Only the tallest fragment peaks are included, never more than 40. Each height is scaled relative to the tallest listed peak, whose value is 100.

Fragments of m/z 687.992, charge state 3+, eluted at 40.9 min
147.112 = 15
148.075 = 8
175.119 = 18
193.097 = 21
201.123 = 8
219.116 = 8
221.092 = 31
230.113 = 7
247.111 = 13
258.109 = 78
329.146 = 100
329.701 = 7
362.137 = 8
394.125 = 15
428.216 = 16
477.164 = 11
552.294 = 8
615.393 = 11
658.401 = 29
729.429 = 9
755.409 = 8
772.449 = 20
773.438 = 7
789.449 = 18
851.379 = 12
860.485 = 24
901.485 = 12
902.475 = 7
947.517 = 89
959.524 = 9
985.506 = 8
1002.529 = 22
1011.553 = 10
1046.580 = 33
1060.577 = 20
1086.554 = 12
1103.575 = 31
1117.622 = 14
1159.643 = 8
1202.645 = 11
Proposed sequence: YGYDDVM[Oxidation]VTTENPSK[Carbamyl]KR
How sure: 55%
Alternatives: YGYDDVM[Oxidation]VTTENPSKK[Carbamyl]R (35%)
The site of the modification is ambiguous.
Protein: Vitellogenin domain-containing protein (DPMN_192633, A0A9D4BFA6)
Protein's organism: Dreissena polymorpha
Precursor neutral mass: 2060.954 Da
Fragment ions under the best match: 1103.575 y9+, 221.092 b2+, 658.401 y5+, 1002.529 y8+, 193.097 a2+, 772.449 y6+, 175.119 y1+, 394.125 internal-YDD, 901.485 y7+, 1086.554 y9-NH3+, 1202.645 y10+, 477.164 internal-DDVM[Oxidation], 755.409 y6-NH3+, 985.506 y8-NH3+, 362.137 internal-DVM[Oxidation], 552.294 y9++, 329.701 y5++

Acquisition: Source species: Dreissena polymorpha. Proteins were digested with trypsin. Instrument: Q Exactive HF.